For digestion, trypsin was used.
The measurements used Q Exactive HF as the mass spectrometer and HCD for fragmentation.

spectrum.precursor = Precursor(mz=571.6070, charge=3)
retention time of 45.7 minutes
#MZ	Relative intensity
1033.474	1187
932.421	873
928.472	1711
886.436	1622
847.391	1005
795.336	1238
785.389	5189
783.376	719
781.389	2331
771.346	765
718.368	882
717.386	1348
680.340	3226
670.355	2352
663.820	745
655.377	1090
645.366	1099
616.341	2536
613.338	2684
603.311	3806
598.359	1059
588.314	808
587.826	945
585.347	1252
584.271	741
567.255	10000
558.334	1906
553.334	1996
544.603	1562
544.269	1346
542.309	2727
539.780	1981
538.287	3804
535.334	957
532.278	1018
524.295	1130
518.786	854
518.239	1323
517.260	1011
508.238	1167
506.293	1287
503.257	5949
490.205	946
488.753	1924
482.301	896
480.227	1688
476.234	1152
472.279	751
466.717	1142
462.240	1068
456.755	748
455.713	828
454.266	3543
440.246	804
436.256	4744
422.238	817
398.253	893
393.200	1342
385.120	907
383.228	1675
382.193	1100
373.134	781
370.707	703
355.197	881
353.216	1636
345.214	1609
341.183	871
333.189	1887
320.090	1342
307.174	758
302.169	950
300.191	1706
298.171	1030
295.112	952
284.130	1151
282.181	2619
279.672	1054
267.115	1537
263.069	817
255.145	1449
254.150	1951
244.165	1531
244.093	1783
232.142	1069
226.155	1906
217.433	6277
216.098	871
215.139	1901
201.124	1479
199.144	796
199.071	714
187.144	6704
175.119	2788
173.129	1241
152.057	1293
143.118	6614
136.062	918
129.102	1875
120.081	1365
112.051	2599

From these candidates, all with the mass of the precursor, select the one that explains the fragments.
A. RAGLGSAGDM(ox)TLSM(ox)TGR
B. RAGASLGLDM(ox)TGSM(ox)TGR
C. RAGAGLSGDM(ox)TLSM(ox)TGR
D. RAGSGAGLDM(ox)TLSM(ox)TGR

A: RAGLGSAGDM(ox)TLSM(ox)TGR. Per candidate, the matched b and y ions number 18 for A, 8 for B, 16 for C and 14 for D.

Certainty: 0.99
Annotated peaks: 175.119 y_1 | 232.142 y_2 | 333.189 y_3 | 480.227 y_4 | 567.255 y_5 | 284.130 y_5++ | 680.340 y_6 | 781.389 y_7 | 398.253 b_4 | 542.309 b_6 | 613.338 b_7 | 307.174 b_7++ | 670.355 b_8 | 785.389 b_9 | 393.200 b_9++ | 932.421 b_10 | 466.717 b_10++ | 1033.474 b_11 | 503.257 y_5-CH4SO | 616.341 y_6-CH4SO | 717.386 y_7-CH4SO | 382.193 y_7-H2O++ | 455.713 y_8-H2O++ | 524.295 b_6-H2O | 298.171 b_7-H2O++ | 508.238 b_11-H2O++ | 585.347 a_7 | 216.098 internal-GSA | 244.093 internal-AGD | 302.169 internal-TLS | 320.090 internal-GDM(ox)